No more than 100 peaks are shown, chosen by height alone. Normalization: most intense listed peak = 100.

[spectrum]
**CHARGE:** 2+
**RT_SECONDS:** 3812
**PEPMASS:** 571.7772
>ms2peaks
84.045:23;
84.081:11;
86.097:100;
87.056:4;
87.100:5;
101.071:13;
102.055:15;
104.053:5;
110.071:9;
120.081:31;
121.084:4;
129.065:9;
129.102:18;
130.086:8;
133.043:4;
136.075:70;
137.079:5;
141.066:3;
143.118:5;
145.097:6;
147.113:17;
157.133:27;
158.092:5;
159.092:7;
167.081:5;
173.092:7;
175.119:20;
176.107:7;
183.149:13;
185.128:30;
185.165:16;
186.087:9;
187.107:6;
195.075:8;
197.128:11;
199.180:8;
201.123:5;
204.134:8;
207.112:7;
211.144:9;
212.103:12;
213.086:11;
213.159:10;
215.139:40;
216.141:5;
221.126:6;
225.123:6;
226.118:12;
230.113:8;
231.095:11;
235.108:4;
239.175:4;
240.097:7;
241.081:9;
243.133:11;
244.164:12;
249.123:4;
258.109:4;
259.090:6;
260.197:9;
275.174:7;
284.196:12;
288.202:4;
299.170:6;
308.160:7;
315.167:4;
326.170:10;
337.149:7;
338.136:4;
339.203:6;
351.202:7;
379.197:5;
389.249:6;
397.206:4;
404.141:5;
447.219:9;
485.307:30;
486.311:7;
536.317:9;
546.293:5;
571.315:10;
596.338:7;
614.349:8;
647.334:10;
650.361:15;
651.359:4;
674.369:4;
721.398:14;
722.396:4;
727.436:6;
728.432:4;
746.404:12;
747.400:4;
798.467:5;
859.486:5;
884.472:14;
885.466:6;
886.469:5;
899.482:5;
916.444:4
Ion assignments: immonium E-H2O at 84.05, immonium L/I at 86.10, immonium N at 87.06, immonium L/I isotope at 87.10, a1 at 102.06, immonium F at 120.08, immonium F isotope at 121.08, immonium Y at 136.08, immonium Y isotope at 137.08, y1-NH3 at 158.09, y1 at 175.12, a2 at 231.10, b2-H2O at 241.08, b2 at 259.09, y2 at 288.20, y3 at 389.25, b3-H2O at 404.14, y4 at 536.32, y5 at 650.36, y5 isotope at 651.36, y6 at 721.40, y6 isotope at 722.40
Leading candidate: EEYANFTIR [0.99]
Mods: none; Chemical formula: C51H75N13O17; Bonds covered: 7 of 8; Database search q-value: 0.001; Observed mass: 1141.540 Da
Probably co-isolated: AIVIVTVNEGK (2+, m/z 571.84): y1 at 147.11, b2 at 185.13, y2 at 204.13, b3 at 284.20, y4 at 447.22, y6 at 647.33, y7 at 746.40, y8 at 859.49

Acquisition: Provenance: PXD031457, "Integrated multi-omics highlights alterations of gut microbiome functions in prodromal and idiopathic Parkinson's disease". The enzyme used for digestion was trypsin. Tandem mass spectra were obtained on Q Exactive HF.